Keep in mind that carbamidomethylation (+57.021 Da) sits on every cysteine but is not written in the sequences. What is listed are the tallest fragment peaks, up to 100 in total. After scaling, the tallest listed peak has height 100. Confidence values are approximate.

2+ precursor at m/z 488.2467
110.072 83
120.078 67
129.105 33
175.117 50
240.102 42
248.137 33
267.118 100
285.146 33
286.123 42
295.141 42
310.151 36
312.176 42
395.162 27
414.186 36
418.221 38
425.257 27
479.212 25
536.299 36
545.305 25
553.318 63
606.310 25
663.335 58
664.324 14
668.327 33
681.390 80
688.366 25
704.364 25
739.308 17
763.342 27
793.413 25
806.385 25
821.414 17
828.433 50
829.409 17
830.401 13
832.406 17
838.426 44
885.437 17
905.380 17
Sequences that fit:
- M[Oxidation]FQQIHR (almost certain)
PTMs: oxidation on M1 | Chemical formula: C42H66N14O11S | Calculated monoisotopic mass: 974.4756 Da | Precursor error: +3.3 ppm | Cleavages seen: 6 of 6 | Organism: Mus musculus | Order not fixed by the main ion series: none
Peak assignments:
  110.072 imm. H
  120.078 imm. F
  175.117 y(1)
  267.118 a(2)
  312.176 y(2)
  425.257 y(3)
  536.299 y(4)-NH3
  553.318 y(4)
  664.324 b(5)
  681.390 y(5)
  828.433 y(6)

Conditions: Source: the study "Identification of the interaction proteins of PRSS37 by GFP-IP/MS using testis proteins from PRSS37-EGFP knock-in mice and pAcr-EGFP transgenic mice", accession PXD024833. The sample derives from Mus musculus. Experimental condition: material: testis; genotype: PRSS37-EGFP knock-in heterozygous; extract: anti-GFP immunoprecipitation. The digestion used trypsin. Instrument | TripleTOF 5600.